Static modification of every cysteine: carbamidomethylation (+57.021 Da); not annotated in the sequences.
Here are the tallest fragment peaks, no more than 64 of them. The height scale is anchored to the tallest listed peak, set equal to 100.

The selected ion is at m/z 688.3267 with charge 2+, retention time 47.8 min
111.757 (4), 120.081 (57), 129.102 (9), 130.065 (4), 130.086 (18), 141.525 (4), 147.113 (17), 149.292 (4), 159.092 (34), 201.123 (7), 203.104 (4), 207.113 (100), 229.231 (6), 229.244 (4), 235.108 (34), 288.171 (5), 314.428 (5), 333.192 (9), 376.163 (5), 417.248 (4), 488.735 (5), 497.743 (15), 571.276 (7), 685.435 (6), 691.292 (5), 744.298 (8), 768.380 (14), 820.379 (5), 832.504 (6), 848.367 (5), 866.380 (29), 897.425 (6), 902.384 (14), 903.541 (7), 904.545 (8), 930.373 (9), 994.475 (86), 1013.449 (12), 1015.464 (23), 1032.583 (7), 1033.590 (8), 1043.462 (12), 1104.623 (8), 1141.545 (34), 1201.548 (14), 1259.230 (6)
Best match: SFFPENWLWK with a sodium ion in place of a proton (+21.982 Da); the site is not settled 0.90
Peaks accounted for: 207.113 is a2 | 994.475 is y7 | 120.081 is imm. F | 159.092 is imm. W | 1141.545 is y8 | 235.108 is b2 | 1015.464 is a8 | 130.086 is y1-NH3 | 147.113 is y1 | 497.743 is y7++ | 902.384 is a7 | 1043.462 is b8 | 333.192 is y2 | 930.373 is b7 | 129.102 is y1-H2O | 744.298 is b6 | 571.276 is y8++ | 897.425 is y6 | 488.735 is y7-H2O++ | 848.367 is internal PE(+21.98)NWLW

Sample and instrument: Digest: trypsin. MS/MS acquired on Q Exactive.